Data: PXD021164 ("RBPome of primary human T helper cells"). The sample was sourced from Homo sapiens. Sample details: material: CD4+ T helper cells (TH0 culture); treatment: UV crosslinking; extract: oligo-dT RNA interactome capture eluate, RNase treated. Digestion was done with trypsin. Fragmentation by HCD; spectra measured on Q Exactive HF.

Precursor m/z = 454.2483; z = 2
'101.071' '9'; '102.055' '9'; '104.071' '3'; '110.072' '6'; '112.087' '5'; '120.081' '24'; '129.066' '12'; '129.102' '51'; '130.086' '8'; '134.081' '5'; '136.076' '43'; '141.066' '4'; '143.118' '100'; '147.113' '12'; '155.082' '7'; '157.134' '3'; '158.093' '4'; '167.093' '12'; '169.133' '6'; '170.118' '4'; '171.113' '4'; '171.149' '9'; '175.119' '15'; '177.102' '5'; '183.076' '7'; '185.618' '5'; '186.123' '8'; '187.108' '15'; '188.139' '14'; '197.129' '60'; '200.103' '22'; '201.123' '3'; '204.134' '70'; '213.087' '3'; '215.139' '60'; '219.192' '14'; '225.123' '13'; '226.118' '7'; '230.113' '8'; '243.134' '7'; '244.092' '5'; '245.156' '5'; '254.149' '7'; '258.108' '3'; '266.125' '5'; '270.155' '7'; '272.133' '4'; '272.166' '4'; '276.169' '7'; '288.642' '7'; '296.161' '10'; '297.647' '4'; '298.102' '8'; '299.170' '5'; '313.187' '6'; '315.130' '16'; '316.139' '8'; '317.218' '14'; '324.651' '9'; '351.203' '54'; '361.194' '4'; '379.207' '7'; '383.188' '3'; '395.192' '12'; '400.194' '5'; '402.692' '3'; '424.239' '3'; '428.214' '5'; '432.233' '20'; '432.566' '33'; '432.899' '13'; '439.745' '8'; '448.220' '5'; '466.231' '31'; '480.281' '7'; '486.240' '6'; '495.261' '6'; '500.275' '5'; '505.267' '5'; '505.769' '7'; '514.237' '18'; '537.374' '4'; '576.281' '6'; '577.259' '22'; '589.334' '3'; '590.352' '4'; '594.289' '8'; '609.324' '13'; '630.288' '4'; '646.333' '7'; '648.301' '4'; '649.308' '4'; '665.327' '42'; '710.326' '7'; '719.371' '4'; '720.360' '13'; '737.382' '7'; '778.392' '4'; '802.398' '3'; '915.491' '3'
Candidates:
- (cam)-LQEYLGK (fairly high)
Modifications: carbamidomethylation on the N-terminus | Formula: C41H66N10O13 | Theoretical neutral mass: 906.4811 Da | Mass error: +1.1 ppm | Matched intensity: 33% | Bonds covered: 6 of 6 | Measured neutral mass: 906.482 Da
Fragment ions:
y1: 147.11
y2: 204.13
y3: 317.22
y4: 480.28
y5: 609.32
y6: 737.38
b1: 171.11
b2: 299.17
b3: 428.21
y1-18: 129.10
y1-17: 130.09
y2-18: 186.12
y2-17: 187.11
y5-18(2+): 296.16
y6-18: 719.37
y6-17: 720.36
a1: 143.12
Q immonium: 101.07
E immonium: 102.06
Y immonium: 136.08